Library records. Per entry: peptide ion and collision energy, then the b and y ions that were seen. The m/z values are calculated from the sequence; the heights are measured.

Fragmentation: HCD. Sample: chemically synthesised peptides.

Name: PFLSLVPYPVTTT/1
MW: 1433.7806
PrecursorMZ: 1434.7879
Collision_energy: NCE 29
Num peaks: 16
245.128 28 b2
322.161 6 y3
358.213 35 b3
445.245 33 b4
518.282 97 y5
558.329 55 b5
657.397 52 b6
681.345 9 y6
754.450 13 b7
778.398 100 y7
877.467 14 y8
917.513 10 b8
1014.566 2 b9
1113.634 4 b10
1214.682 2 b11
1315.730 1 b12

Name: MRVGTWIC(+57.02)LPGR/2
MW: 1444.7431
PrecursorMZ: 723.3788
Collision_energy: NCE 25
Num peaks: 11
175.119 58 y1
288.149 60 b2
329.193 58 y3
442.277 28 y4
602.308 57 y5
901.471 41 y7
1004.480 28 b8
1059.540 44 y9
1117.565 100 b9
1158.609 89 y10
1271.639 27 b11

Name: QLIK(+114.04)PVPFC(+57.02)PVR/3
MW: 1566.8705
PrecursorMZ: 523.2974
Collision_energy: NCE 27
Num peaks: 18
175.119 5 y1
242.150 7 b2
266.139 2 y4++
347.716 1 b5++
355.234 4 b3
371.240 18 y3
388.200 60 y6++
397.250 5 b6++
531.271 26 y4
597.372 3 b4
607.329 6 y9++
663.871 3 y10++
678.339 22 y5
720.413 2 y11++
775.392 100 y6
793.493 5 b6
874.460 2 y7
971.513 9 y8

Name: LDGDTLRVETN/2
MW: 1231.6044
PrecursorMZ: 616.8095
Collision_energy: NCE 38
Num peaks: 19
133.061 93 y1
229.118 82 b2
234.108 52 y2
286.140 15 b3
363.151 2 y3
386.203 2 b7++
401.167 9 b4
462.219 1 y4
502.214 5 b5
618.321 26 y5
731.405 29 y6
771.400 45 b7
832.452 68 y7
870.468 5 b8
947.479 13 y8
999.511 26 b9
1004.501 100 y9
1100.558 5 b10
1119.528 73 y10

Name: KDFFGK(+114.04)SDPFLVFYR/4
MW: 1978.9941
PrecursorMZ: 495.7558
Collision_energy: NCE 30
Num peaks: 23
175.119 11 y1
243.129 4 y3++
244.129 7 b2
292.663 7 y4++
338.182 20 y2
391.198 10 b3
419.216 1 b6++
471.266 2 y7++
485.251 100 y3
520.246 11 b8++
538.266 12 b4
568.772 14 b9++
584.319 92 y4
595.287 4 b5
642.306 37 b10++
693.364 2 y10++
697.403 32 y5
698.848 12 b11++
837.425 3 b6
844.472 1 y6
924.457 2 b7
1039.484 13 b8
1283.605 2 b10